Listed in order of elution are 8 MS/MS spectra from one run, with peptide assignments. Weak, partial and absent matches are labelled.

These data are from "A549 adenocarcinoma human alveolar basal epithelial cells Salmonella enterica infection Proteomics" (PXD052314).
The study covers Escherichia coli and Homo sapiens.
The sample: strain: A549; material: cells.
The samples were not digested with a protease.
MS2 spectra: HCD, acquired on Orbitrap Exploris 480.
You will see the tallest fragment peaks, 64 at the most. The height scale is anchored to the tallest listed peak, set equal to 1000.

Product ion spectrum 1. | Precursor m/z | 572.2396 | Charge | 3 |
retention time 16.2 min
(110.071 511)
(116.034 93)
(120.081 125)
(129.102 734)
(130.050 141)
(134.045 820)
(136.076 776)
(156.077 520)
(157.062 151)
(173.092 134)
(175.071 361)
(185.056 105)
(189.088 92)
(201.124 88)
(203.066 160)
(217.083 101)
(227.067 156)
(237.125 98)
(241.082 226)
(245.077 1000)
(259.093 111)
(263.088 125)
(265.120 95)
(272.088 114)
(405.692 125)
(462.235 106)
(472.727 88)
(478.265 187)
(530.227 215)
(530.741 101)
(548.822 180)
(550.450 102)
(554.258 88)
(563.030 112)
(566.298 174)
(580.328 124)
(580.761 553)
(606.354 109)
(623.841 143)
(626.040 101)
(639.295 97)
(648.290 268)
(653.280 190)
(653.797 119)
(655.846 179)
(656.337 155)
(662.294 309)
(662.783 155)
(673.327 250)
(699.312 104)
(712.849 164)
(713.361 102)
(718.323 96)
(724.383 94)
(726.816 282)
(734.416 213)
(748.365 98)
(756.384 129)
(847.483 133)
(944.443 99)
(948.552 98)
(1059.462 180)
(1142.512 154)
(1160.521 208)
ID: TDKGRDPSSDTYEED
Confidence in the match: almost certain, 99%
Intensity explained: 50%
Observed mass: 1713.697 Da
Marked peaks:
| m/z | ion |
|---|---|
| 245.08 | y2-H2O |
| 134.05 | y1 |
| 136.08 | Y immonium |
| 580.76 | b11^2+ |
| 175.07 | int(SS) |
| 662.29 | b12^2+ |
| 726.82 | b13^2+ |
| 673.33 | b6 |
| 241.08 | int(EE-H2O) |
| 1160.52 | b11 |
| 1059.46 | b10 |
| 203.07 | int(SD) |
| 1142.51 | b11-H2O |
| 157.06 | int(SS-H2O) |
| 173.09 | b3^2+ |
| 263.09 | y2 |
| 259.09 | int(EE) |
| 185.06 | int(SD-H2O) |
| 217.08 | b2 |
| 944.44 | b9 |
| 237.13 | int(TY-CO) |
| 265.12 | int(TY) |
| 116.03 | y1-H2O |
| 189.09 | a2 |
| 472.73 | b9^2+ |

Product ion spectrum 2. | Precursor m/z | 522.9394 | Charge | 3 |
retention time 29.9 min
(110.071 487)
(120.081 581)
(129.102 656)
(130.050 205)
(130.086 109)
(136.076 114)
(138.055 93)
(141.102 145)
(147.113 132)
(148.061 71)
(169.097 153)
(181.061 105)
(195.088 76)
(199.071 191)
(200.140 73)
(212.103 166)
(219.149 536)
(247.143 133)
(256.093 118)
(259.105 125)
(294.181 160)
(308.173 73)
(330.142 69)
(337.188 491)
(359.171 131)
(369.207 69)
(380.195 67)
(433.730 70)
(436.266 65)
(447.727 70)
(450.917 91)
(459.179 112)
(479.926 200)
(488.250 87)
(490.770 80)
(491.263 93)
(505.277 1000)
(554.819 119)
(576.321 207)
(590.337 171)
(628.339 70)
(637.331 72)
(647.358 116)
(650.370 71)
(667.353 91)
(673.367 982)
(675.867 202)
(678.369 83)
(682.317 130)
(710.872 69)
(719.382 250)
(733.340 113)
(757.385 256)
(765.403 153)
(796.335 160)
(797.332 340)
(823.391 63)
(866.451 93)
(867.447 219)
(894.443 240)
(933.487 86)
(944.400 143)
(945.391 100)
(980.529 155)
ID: (+42.01)-SSGNAKIGHPAPNFK
Confidence in the match: almost certain, 99%
Intensity explained: 76%
Observed mass: 1565.796 Da
Marked peaks:
| m/z | ion |
|---|---|
| 505.28 | y4 |
| 673.37 | y6 |
| 129.10 | y1-H2O |
| 120.08 | F immonium |
| 337.19 | y6^2+ |
| 110.07 | H immonium |
| 757.39 | b8 |
| 719.38 | y14^2+ |
| 894.44 | b9 |
| 867.45 | y8 |
| 576.32 | y5 |
| 130.05 | b1 |
| 675.87 | y13^2+ |
| 479.93 | y14^3+ |
| 199.07 | b2-H2O |
| 590.34 | y11^2+ |
| 212.10 | int(PN) |
| 294.18 | y2 |
| 980.53 | y9 |
| 169.10 | int(PA) |
| 141.10 | int(PA-CO) |
| 147.11 | y1 |
| 359.17 | int(PNF) |
| 259.11 | int(SGN) |
| 554.82 | y10^2+ |
| 256.09 | b3-H2O |
| 647.36 | y12^2+ |
| 459.18 | b5 |
| 130.09 | y1-NH3 |
| 866.45 | a9 |
| 667.35 | y13-NH3^2+ |
| 450.92 | y13^3+ |
| 488.25 | y4-NH3 |
| 490.77 | y9^2+ |
| 195.09 | int(GH) |
| 308.17 | int(IGH) |
| 200.14 | int(AK) |
| 447.73 | b9^2+ |
| 330.14 | int(SGNA) |
| 710.87 | y14-NH3^2+ |
| 380.20 | int(PAPN) |
| 436.27 | int(KIGH) |

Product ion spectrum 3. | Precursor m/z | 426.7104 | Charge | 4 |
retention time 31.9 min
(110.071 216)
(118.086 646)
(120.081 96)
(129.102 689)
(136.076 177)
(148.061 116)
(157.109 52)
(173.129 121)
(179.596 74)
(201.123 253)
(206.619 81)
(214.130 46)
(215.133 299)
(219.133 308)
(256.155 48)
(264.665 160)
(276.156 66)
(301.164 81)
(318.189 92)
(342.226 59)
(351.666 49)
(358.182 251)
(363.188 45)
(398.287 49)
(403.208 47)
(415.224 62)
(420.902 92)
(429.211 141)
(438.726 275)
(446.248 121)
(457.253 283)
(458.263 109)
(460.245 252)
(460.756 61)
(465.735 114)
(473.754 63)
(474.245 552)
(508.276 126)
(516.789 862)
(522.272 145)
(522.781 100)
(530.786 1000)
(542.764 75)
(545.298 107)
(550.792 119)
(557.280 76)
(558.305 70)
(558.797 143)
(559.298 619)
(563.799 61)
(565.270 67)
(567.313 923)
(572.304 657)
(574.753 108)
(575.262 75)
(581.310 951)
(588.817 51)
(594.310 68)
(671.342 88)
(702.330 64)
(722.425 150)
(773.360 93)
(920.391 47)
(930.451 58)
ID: SNRVVDLM(+15.99)AHMASKE
Confidence in the match: highly likely, 90%
Intensity explained: 12%
Observed mass: 1702.812 Da
Marked peaks:
| m/z | ion |
|---|---|
| 457.25 | b4 |
| 358.18 | b3 |
| 110.07 | H immonium |
| 148.06 | y1 |
| 574.75 | y10^2+ |
| 773.36 | y7 |
| 671.34 | b6 |
| 179.60 | b3^2+ |
| 565.27 | y5 |
| 276.16 | y2 |
| 702.33 | y6 |
| 351.67 | y6^2+ |
| 920.39 | y8 |
| 363.19 | y3 |

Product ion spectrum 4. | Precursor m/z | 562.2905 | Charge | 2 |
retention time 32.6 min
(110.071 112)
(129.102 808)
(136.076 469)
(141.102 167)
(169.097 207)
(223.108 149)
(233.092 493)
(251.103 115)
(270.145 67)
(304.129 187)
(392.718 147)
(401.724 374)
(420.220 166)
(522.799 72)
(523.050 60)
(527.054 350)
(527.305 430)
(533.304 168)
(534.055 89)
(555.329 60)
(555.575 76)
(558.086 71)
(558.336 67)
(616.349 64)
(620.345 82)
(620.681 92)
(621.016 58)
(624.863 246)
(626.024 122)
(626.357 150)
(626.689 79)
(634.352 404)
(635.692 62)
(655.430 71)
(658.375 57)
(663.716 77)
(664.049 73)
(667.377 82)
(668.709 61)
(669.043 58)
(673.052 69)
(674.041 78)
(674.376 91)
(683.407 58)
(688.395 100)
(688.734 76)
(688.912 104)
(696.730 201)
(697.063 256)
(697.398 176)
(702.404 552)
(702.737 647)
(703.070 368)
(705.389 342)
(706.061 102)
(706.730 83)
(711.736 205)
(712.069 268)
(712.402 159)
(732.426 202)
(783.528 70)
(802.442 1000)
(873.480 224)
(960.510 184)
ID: YSAPATLSSRA
Confidence in the match: almost certain, 99%
Intensity explained: 36%
Observed mass: 1122.566 Da
Marked peaks:
| m/z | ion |
|---|---|
| 802.44 | y8 |
| 233.09 | b2-H2O |
| 136.08 | Y immonium |
| 634.35 | y6 |
| 401.72 | y8^2+ |
| 705.39 | y7 |
| 873.48 | y9 |
| 304.13 | b3-H2O |
| 960.51 | y10 |
| 533.30 | y5 |
| 420.22 | y4 |
| 223.11 | a2 |
| 392.72 | y8-H2O^2+ |
| 251.10 | b2 |
| 270.15 | int(PAT) |

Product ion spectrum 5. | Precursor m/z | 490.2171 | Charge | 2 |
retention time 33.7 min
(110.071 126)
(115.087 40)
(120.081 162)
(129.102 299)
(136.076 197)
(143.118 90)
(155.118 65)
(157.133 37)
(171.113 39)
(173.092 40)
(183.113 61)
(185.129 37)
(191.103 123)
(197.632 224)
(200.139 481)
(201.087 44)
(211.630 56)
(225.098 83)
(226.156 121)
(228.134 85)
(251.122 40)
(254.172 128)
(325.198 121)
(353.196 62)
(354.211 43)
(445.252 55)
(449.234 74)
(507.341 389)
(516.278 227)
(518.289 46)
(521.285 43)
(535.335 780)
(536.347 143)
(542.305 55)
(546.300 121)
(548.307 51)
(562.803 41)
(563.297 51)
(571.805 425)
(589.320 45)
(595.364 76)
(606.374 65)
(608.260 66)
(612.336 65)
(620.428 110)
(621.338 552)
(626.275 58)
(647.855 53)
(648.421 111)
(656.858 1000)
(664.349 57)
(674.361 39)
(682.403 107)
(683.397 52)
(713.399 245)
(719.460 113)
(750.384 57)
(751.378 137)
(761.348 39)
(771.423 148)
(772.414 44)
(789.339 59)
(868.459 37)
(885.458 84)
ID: SHAGSWYTA
Confidence in the match: more likely than not, 80%
Also possible: anything else (less likely, 20%)
Observed mass: 978.420 Da
Marked peaks:
| m/z | ion |
|---|---|
| 136.08 | Y immonium |
| 110.07 | H immonium |
| 191.10 | y2 |
| 225.10 | b2 |
| 608.26 | b6-H2O |
| 789.34 | b7 |
| 626.28 | b6 |
| 173.09 | y2-H2O |
Further peaks fit a co-eluting peptide: PRAPIIAVTRNPQTARQA/4 at m/z 490.79, with b3 325.20, y4 445.25, b5 535.34, y5 546.30, b6 648.42, y6 674.36, b7 719.46, y8 885.46

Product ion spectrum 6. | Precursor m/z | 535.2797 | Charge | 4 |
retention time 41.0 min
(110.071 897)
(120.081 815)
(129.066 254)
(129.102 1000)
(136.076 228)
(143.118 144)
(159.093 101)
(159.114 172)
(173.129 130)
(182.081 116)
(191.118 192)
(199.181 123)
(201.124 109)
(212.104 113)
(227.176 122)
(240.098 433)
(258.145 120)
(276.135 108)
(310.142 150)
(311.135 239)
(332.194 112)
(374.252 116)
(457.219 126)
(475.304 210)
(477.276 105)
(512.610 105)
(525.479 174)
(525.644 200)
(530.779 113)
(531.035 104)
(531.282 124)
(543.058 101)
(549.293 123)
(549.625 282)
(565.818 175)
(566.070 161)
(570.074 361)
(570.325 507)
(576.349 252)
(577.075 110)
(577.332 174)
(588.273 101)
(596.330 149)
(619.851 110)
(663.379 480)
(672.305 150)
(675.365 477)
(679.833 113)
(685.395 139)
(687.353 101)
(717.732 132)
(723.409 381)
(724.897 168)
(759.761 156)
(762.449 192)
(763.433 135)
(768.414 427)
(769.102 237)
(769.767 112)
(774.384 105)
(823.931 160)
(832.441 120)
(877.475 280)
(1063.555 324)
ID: QQAFQSVGTKWDVSTTKAR
Confidence in the match: almost certain, 99%
Intensity explained: 42%
Observed mass: 2137.090 Da
Marked peaks:
| m/z | ion |
|---|---|
| 120.08 | F immonium |
| 663.38 | y6 |
| 675.37 | y12^2+ |
| 240.10 | b2-NH3 |
| 768.41 | y14^2+ |
| 1063.56 | y9 |
| 877.48 | y8 |
| 576.35 | y5 |
| 311.14 | b3-NH3 |
| 475.30 | y4 |
| 762.45 | y7 |
| 724.90 | y13^2+ |
| 823.93 | y15-NH3^2+ |
| 672.31 | b6-H2O |
| 596.33 | y10^2+ |
| 457.22 | b4-H2O |
| 832.44 | y15^2+ |
| 258.15 | int(VGT) |
| 374.25 | y3 |
| 679.83 | b12-H2O^2+ |
| 530.78 | p-H2O^4+ |
| 332.19 | y6^2+ |
| 276.14 | int(FQ) |
| 512.61 | y14^3+ |
| 159.09 | W immonium |

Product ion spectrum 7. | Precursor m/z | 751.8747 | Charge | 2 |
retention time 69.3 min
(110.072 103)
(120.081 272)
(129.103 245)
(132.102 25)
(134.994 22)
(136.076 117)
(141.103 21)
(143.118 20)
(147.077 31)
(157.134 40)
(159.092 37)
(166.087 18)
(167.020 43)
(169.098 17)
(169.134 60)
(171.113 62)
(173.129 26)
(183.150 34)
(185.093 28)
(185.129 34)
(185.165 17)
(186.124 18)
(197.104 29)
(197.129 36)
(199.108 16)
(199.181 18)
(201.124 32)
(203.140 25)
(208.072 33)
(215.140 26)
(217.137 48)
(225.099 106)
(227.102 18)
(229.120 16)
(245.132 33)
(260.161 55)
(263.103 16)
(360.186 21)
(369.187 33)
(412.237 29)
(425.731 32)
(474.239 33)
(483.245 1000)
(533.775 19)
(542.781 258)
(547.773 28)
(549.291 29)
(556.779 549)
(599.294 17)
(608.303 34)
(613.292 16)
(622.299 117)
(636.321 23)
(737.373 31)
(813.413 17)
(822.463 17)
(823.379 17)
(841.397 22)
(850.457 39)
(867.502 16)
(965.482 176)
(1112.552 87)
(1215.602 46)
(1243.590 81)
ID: (+42.01)-AAARHSTLDFMLGA
Confidence in the match: almost certain, 99%
Intensity explained: 71%
Observed mass: 1501.735 Da
Marked peaks:
| m/z | ion |
|---|---|
| 483.25 | b9^2+ |
| 556.78 | b10^2+ |
| 120.08 | F immonium |
| 965.48 | b9 |
| 622.30 | b11^2+ |
| 225.10 | int(HS) |
| 110.07 | H immonium |
| 1112.55 | b10 |
| 1243.59 | b11 |
| 171.11 | int(LG) |
| 260.16 | y3 |
| 217.14 | int(ML-CO) |
| 1215.60 | a11 |
| 850.46 | b8 |
| 197.13 | int(TL-H2O) |
| 369.19 | b7^2+ |
| 245.13 | int(ML) |
| 474.24 | b9-H2O^2+ |
| 425.73 | b8^2+ |
| 201.12 | int(LD-CO) |
| 737.37 | b7 |
| 147.08 | y2 |
| 197.10 | int(HS-CO) |
| 549.29 | b5 |
| 185.09 | b2 |
| 547.77 | b10-H2O^2+ |
| 215.14 | int(TL) |
| 636.32 | b6 |
| 360.19 | b7-H2O^2+ |
| 143.12 | int(LG-CO) |
| 822.46 | a8 |
| 613.29 | b11-H2O^2+ |
| 263.10 | int(DF) |
| 229.12 | int(LD) |

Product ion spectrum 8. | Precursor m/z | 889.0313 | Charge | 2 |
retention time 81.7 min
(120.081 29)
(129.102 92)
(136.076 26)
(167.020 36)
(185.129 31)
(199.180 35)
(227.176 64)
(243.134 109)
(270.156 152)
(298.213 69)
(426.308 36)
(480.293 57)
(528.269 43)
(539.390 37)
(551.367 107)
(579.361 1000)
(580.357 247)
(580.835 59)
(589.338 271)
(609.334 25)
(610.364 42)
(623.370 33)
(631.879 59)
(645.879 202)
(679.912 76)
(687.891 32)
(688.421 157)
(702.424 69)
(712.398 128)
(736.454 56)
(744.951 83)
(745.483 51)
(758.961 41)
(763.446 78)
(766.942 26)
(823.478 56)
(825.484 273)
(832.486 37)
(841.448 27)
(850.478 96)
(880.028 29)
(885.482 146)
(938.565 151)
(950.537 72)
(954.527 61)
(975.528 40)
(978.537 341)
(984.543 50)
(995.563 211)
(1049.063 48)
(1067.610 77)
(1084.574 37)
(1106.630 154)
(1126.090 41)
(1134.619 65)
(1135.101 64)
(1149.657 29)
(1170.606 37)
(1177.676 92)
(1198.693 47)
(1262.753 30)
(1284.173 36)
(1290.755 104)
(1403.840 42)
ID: (+42.01)-ARPLVPSSQKALLLEL
Confidence in the match: almost certain, 99%
Intensity explained: 54%
Observed mass: 1776.048 Da
Marked peaks:
| m/z | ion |
|---|---|
| 579.36 | b5 |
| 978.54 | b9 |
| 589.34 | b11^2+ |
| 645.88 | b12^2+ |
| 1106.63 | b10 |
| 270.16 | b2 |
| 243.13 | y2-H2O |
| 551.37 | a5 |
| 1290.76 | b12 |
| 850.48 | b8 |
| 1177.68 | b11 |
| 763.45 | b7 |
| 950.54 | a9 |
| 298.21 | int(ALL) |
| 702.42 | b13^2+ |
| 227.18 | int(LL) |
| 480.29 | b4 |
| 823.48 | b15^2+ |
| 1403.84 | b13 |
| 758.96 | b14^2+ |
| 426.31 | int(KALL) |
| 199.18 | int(LL-CO) |
| 185.13 | int(AL) |
| 1262.75 | a12 |
| 880.03 | p-H2O^2+ |